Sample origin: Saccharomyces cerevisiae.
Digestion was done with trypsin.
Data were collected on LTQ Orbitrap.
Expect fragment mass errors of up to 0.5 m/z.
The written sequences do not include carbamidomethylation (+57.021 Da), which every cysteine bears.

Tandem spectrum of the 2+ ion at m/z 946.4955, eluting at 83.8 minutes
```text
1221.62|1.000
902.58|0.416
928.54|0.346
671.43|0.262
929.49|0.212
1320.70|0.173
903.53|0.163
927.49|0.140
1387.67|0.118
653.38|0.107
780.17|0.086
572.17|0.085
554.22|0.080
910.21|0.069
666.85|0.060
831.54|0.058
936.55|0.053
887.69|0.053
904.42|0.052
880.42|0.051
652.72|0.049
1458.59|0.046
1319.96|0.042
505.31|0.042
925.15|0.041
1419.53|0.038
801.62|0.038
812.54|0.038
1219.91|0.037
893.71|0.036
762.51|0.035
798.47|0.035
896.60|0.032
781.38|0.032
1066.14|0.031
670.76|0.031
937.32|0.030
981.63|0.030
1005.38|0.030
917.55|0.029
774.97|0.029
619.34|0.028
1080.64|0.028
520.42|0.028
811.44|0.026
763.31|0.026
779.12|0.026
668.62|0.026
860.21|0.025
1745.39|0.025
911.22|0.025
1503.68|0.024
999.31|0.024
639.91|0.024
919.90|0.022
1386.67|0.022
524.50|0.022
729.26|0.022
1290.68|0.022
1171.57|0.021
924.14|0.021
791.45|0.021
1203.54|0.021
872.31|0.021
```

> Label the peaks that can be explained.
y4-H2O (505.31) | b5-H2O (554.22) | b5 (572.17) | b6-H2O (653.38) | b6 (671.43) | y13^2 (774.97) | y14^2 (831.54) | y10-H2O (1203.54) | y10 (1221.62) | y11 (1320.70)

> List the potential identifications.
TEIEVVPLTEEEQIEK[Label:13C(6)] - almost certain, 99%

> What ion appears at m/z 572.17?
The ion observed at m/z 572.17 is b5. It represents the first 5 residues (TEIEV), charge 1+.

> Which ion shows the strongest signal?
The annotation at m/z 1221.62 is y10, which stands for the last 10 residues (PLTEEEQIEK), charge 1+.

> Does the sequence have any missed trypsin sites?
None present.